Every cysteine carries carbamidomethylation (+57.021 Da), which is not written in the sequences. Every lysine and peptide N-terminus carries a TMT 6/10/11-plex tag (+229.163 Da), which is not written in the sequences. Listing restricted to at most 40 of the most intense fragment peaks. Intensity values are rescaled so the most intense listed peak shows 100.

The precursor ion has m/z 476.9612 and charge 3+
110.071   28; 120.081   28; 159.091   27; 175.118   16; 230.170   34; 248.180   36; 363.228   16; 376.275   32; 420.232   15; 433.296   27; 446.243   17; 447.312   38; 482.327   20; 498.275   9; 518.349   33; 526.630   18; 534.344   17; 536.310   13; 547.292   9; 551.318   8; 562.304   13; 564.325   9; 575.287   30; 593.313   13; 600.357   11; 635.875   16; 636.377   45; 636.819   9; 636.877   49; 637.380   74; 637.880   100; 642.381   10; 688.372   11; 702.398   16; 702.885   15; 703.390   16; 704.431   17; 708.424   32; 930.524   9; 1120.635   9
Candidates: {"IRPEWAAK": "99%"}
Formula: C61[13C]8H111N15[15N]2O15; Calculated mass: 1427.8655 Da; Explained intensity: 27%; Species: Chaetomium thermophilum; Precursor neutral mass: 1427.862 Da; Residues the ladder does not order: I1-R2, P3-E4
Ions assigned: y1 (376.28) | y2 (447.31) | y3 (518.35) | y4 (704.43) | y6 (930.52) | b4^2 (363.23) | b2-NH3 (482.33) | b4-NH3 (708.42) | immonium W (159.09) | tag ion (230.17)

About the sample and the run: The analysed material came from Thermochaetoides thermophila. The sample: strain: CGMCC 3.17990; material: mycelium; medium: CCM medium; time: 3 days growth; temperature: 30, 50 and 55 °C mixed in one TMT set; fraction: 4. Proteolysis was carried out with trypsin. Data were collected with HCD fragmentation on Q Exactive Plus.